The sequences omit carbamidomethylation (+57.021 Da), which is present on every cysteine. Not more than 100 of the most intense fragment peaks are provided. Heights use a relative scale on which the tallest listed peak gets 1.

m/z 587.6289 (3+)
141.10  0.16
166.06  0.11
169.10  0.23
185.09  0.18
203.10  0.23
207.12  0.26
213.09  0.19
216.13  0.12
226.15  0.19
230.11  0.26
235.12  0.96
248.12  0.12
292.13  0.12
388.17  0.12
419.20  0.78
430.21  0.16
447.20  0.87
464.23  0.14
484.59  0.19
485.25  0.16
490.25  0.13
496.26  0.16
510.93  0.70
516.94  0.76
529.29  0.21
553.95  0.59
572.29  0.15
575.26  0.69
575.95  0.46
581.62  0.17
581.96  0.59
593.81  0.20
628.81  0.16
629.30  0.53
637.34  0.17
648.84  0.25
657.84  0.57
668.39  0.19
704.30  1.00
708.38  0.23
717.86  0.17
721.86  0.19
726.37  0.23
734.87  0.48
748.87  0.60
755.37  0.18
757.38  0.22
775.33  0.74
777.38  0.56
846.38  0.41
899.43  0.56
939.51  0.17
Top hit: (-17.03)-QTPHQEAAPRASKGAQT (0.99)
Modifications: cyclisation to pyroglutamate on the N-terminus; Molecular formula: C73H117N25O26; Calculated monoisotopic mass: 1759.8602 Da; Precursor mass error: +2.7 ppm; Matched intensity: 69%; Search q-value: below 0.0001; Taxon: Mus musculus; Order not shown by the fragments: Q1-T2, P9-S12, K13-G14, Q16-T17
Identified fragments: AP-CO internal at 141.10, AP internal at 169.10, a2 at 185.09, PH-CO internal at 207.12, b2 at 213.09, SK internal at 216.13, y2-H2O at 230.11, PH internal at 235.12, y2 at 248.12, b3-H2O at 292.13, b7^2 at 388.17, a4 at 419.20, b4 at 447.20, TPHQ internal at 464.23, y14^3 at 484.59, y10-NH3^2 at 485.25, y15^3 at 516.94, y11^2 at 529.29, b5 at 575.26, parent-H2O^3 at 581.62, parent-NH3^3 at 581.96, y12^2 at 593.81, b12^2 at 629.30, y13-H2O^2 at 648.84, y13^2 at 657.84, b6 at 704.30, y14-NH3^2 at 717.86, b14^2 at 721.86, y14^2 at 726.37, b15-NH3^2 at 748.87, b15^2 at 757.38, b7 at 775.33, b8 at 846.38

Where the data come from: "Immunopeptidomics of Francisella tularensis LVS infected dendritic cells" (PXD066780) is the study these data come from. The study identifies MHC class II peptides from Francisella tularensis presented by mouse bone marrow-derived dendritic cells infected with the LVS strain or its dsbA deletion mutant, with lipopolysaccharide-stimulated uninfected cells as controls. It also compares the proteomes of in vitro cultured LVS and LVS dsbA mutant bacteria by label-free quantitation. Data were acquired on peptides that had not been treated with a protease. Spectra from Q Exactive.